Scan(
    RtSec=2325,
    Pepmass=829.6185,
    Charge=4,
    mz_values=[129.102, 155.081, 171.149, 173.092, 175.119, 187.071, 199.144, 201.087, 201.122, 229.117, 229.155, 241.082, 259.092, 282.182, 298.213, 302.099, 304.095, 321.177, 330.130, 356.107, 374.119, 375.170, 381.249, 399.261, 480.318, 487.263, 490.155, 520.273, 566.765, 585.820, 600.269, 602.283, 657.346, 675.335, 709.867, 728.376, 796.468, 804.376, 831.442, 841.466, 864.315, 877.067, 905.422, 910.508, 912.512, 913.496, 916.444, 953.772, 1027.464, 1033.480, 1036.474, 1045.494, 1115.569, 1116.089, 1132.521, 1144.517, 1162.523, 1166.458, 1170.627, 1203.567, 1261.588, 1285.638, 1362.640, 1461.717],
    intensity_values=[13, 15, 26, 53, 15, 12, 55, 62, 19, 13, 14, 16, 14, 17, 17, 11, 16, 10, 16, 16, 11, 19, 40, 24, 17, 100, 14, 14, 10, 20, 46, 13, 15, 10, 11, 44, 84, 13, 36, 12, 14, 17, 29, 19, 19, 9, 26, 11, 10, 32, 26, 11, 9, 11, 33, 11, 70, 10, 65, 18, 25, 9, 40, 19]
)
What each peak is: 321.177 y(3) +SSK, 520.273 y(5) +AQ, 728.376 y(7) +AH, 916.444 y(9) +ST, 1045.494 y(10) +E, 1132.521 y(11) +S, 566.765 y(11)++, 1203.567 y(12) +A, 602.283 y(12)++, 1036.474 y(20)++, 877.067 y(25)+++, 201.087 b(2) +AE, 330.130 b(3) +E, 129.102 y(1)-H2O, 173.092 a(2), 302.099 internal-EGD, 356.107 internal-EED-H2O, 374.119 internal-EED
Top candidate: AEEEDLFDSAHPEEGDLDLASESTAHAQSSK (probable)
Chemical formula: C137H207N37O59; Theoretical neutral mass: 3314.4335 Da; Precursor error: +3.4 ppm; Explained intensity: 27%; Bonds covered: 11 of 30

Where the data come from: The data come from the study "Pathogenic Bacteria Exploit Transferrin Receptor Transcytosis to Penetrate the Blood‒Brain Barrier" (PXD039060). Sampled organism(s): Homo sapiens. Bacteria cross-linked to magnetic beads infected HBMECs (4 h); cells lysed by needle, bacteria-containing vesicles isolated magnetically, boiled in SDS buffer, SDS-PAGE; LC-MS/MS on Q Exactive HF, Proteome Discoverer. Experimental condition: strain: HBMEC (human brain microvascular endothelial cells). For digestion, trypsin was used. Fragmentation: HCD; instrument: Q Exactive HF.